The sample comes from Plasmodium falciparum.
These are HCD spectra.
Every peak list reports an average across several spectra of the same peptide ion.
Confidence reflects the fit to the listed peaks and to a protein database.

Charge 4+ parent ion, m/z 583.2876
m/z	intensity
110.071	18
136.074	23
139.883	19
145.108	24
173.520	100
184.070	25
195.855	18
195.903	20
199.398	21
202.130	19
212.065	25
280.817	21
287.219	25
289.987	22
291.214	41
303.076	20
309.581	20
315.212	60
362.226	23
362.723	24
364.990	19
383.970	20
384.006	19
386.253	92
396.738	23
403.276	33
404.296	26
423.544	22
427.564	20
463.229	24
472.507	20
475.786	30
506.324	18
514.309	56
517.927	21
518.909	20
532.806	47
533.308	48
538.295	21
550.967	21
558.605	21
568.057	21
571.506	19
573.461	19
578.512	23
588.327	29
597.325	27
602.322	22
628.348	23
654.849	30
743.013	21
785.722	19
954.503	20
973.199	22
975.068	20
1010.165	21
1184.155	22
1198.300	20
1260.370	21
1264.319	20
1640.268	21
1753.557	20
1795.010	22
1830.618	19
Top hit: [iTRAQ4plex]-GIAQNS[Phospho]NNNENNIC[Carbamidomethyl]K[iTRAQ4plex]K[iTRAQ4plex], 0.99
Monoisotopic mass: 2329.1211 Da
Cleavages seen: 10 of 15
Residues whose order the peaks leave open: S6-N9, N12-I13, C14-K15
Marked peaks: b_3 at 386.25, b_2 at 315.21, b_4 at 514.31, y_6++ isotope at 533.31, y_6++ at 532.81, y_1 at 291.21, y_5++ at 475.79, y_7-H2O++ at 588.33, y_7++ at 597.33, a_2 at 287.22, whole tag at 145.11, y_3++ at 362.23, b_5 at 628.35, b_1 at 202.13